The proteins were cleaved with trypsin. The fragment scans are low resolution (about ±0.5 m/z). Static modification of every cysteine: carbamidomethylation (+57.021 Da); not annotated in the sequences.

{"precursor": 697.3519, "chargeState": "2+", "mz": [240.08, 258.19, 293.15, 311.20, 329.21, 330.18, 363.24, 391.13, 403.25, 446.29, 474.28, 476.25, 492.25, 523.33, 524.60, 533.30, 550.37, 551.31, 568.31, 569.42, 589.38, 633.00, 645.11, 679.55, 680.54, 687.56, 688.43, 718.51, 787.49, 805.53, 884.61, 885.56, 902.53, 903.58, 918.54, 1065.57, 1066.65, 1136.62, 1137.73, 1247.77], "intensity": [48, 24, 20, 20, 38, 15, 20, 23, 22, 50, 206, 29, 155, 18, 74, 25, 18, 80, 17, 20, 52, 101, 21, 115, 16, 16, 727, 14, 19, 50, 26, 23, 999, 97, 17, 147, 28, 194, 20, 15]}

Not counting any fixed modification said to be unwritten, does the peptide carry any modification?
Negative.

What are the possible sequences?
EKAYPSELSGGQK
ID confidence: almost certain

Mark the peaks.
240.08: b2-H2O | 311.20: b3-H2O | 329.21: b3 | 474.28: b4-H2O | 476.25: y5 | 492.25: b4 | 533.30: y10 2+ | 551.31: b11-H2O 2+ | 633.00: y12 2+ | 688.43: precursor-H2O 2+ | 884.61: y9-H2O | 902.53: y9 | 903.58: y9 13C | 918.54: b8 | 1065.57: y10 | 1066.65: y10 13C | 1136.62: y11 | 1137.73: y11 13C